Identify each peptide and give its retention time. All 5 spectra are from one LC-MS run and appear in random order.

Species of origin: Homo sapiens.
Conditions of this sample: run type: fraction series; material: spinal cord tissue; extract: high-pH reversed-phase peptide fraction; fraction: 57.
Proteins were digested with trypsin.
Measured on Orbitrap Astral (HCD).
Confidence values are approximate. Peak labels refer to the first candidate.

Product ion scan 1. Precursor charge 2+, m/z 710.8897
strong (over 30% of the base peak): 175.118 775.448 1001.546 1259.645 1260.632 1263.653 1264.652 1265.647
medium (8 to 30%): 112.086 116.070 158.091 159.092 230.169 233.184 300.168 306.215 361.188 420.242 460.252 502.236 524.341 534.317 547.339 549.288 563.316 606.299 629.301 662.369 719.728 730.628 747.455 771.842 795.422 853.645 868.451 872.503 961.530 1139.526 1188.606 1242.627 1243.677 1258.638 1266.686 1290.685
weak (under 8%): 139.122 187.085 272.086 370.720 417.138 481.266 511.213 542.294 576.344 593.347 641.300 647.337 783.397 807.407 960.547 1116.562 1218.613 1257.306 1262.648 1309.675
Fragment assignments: 1001.55 = y8, 775.45 = b4, 175.12 = y1, 872.50 = y7, 159.09 = imm W, 460.25 = y4, 112.09 = imm R-NH3, 549.29 = b2, 361.19 = y3, 961.53 = b5, 420.24 = b1, 747.46 = a4, 158.09 = y1-NH3, 662.37 = b3, 629.30 = y5-NH3
Top candidate: [+304.2071]-DEILWVGER
ID confidence: very strong
RT: 8.3 min

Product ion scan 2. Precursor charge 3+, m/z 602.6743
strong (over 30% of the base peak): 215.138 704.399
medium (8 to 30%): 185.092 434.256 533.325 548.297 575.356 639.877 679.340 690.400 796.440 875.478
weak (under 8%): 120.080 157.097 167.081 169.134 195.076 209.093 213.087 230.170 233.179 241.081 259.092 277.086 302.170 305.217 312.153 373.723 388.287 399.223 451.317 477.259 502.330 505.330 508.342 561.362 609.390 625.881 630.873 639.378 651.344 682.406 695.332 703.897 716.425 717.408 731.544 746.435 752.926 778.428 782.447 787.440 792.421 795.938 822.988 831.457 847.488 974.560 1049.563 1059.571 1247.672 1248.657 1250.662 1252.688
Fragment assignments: 215.14 = y2, 704.40 = b7^2+, 533.33 = b2, 434.26 = b1, 639.88 = b6^2+, 575.36 = b5^2+, 796.44 = b9^2+, 185.09 = internal PS, 875.48 = internal PSK[+304.2071]EE, 399.22 = y4, 787.44 = b9-H2O^2+, 167.08 = internal PS-H2O, 157.10 = internal PS-CO, 505.33 = a2, 302.17 = y3, 259.09 = internal EE, 752.93 = b8^2+, 778.43 = internal SK[+304.2071]EE, 241.08 = internal EE-H2O, 746.44 = internal PSK[+304.2071]E, 717.41 = b4, 630.87 = b6-H2O^2+
Top candidate: [+304.2071]-EVPSK[+304.2071]EEPSPV
ID confidence: very strong
RT: 4.3 min

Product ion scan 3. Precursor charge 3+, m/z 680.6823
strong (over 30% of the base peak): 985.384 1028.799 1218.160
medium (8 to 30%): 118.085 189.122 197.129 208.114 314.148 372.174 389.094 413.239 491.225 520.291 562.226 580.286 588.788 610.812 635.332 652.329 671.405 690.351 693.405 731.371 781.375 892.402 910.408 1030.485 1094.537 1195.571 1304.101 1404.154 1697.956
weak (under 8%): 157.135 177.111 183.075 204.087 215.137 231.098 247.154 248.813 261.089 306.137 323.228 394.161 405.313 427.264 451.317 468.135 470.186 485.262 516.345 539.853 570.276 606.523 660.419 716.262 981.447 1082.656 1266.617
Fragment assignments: 413.24 = y4-H2O, 189.12 = y2, 910.41 = b5, 1094.54 = b7, 781.38 = b4, 652.33 = b3, 118.09 = y1, 892.40 = b5-H2O, 1195.57 = b8, 1266.62 = b9, 981.45 = b6
Top candidate: [+304.2071]-SEMEEALTAITEELAV
ID confidence: very strong
RT: 17.8 min

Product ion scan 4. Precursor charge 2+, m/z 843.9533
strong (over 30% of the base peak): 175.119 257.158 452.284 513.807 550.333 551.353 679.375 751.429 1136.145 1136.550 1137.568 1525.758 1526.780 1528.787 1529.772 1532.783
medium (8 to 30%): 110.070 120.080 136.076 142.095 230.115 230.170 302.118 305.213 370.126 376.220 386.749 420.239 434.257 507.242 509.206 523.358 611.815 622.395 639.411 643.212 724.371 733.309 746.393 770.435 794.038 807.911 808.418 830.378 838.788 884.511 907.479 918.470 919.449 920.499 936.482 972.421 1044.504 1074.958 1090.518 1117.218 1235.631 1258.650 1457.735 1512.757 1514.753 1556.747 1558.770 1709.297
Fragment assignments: 452.28 = b1, 550.33 = y4, 1136.55 = y9, 551.35 = b2, 257.16 = y2-NH3, 751.43 = b4, 175.12 = y1, 1137.57 = b7, 679.38 = y5, 376.22 = internal LYV, 919.45 = y7-NH3, 622.40 = b3, 1235.63 = y10, 120.08 = imm F, 808.42 = y6, 136.08 = imm Y, 918.47 = y7-H2O, 305.21 = intact tag, 936.48 = y7, 523.36 = a2
Top candidate: [+304.2071]-FVAEQEELYVR
ID confidence: very strong
RT: 7.7 min

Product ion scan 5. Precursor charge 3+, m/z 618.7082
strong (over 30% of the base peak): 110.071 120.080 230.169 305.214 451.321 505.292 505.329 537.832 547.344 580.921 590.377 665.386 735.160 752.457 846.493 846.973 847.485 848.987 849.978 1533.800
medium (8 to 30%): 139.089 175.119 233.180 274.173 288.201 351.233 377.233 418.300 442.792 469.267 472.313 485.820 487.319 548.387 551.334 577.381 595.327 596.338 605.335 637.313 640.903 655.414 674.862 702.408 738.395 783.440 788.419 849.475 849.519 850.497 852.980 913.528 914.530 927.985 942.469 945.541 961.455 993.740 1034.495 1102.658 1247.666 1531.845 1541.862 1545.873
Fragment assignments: 752.46 = y4, 451.32 = y1, 305.21 = intact tag, 120.08 = imm F, 655.41 = y3, 1102.66 = b4, 702.41 = b7^2+, 442.79 = b2^2+
Top candidate: [+304.2071]-K[+304.2071]FSMPGFK[+304.2071]
ID confidence: strong
RT: 7.9 min